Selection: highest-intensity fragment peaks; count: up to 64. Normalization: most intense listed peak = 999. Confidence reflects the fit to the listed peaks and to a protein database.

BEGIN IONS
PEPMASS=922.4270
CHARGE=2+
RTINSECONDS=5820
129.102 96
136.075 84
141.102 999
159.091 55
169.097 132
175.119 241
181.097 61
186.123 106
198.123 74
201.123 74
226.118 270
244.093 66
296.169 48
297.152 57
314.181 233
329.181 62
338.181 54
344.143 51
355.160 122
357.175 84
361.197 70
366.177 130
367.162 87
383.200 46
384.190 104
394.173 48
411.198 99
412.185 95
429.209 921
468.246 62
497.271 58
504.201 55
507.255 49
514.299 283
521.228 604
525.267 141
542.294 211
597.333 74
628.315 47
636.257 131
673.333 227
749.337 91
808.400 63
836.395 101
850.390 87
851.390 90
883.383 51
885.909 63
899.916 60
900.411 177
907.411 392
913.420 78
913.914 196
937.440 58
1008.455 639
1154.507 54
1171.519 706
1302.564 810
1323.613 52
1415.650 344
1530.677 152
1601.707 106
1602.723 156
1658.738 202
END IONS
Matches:
* [Carbamidomethyl]-KGADIMYTGTLDC[Carbamidomethyl]WR | 80%
* K[Carbamidomethyl]GADIMYTGTLDC[Carbamidomethyl]WR | 10%
The site of the modification is ambiguous.
From protein: ADP/ATP translocase 1 (Slc25a4, P48962); Protein positions: 245-259; Protein's organism: Mus musculus
What each peak is (first sequence):
136.075	imm. Y
159.091	imm. W
175.119	y1+
186.123	b1+
226.118	b2-NH3+
244.093	GAD internal
296.169	b3-H2O+
297.152	b3-NH3+
314.181	b3+
357.175	GADI internal
361.197	y2+
411.198	b4-H2O+
412.185	b4-NH3+
429.209	b4+
504.201	y3-NH3+
514.299	a5+
521.228	y3+
525.267	b5-NH3+
542.294	b5+
636.257	y4+
673.333	b6+
749.337	y5+
808.400	a7+
836.395	b7+
850.390	y6+
851.390	y6+ iso1
907.411	y7+
913.420	parent-H2O++
913.914	parent-NH3++
937.440	b8+
1008.455	y8+
1154.507	y9-NH3+
1171.519	y9+
1302.564	y10+
1323.613	b12+
1415.650	y11+
1530.677	y12+
1601.707	y13+
1602.723	y13+ iso1
1658.738	y14+

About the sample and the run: The material is from Mus musculus. The digestion used trypsin.